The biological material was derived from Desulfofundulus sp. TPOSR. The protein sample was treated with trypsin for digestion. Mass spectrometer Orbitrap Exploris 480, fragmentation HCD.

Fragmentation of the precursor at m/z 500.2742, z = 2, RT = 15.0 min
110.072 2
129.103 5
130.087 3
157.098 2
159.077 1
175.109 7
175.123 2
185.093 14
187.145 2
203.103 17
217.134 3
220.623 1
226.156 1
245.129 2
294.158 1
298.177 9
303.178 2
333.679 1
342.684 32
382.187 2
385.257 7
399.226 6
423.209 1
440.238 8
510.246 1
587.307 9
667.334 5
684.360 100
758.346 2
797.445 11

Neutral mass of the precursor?
With 1.00728 as the proton mass, (m/z − 1.00728) × 2 = 998.534 Da.

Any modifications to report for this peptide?
Nope.

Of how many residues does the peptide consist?
8 residues in total.

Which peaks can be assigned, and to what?
y2 +QR (303.178) | y3 +H (440.238) | y4 +F (587.307) | y4^2+ (294.158) | y5 +P (684.360) | y5^2+ (342.684) | y6 +I (797.445) | y6^2+ (399.226) | b2 +TT (203.103) | y3-17 (423.209) | y5-17 (667.334) | b2-18 (185.093) | b3-18 (298.177) | a2 (175.109) | PF-28 internal (217.134) | PF internal (245.129) | PFH internal (382.187) | PFHQ internal (510.246) | Imm-H (110.072)

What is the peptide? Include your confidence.
1. TTIPFHQR (confidence 99%)

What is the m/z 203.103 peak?
For m/z 203.103, the assignment is b2: the first 2 residues (TT), charge 1+.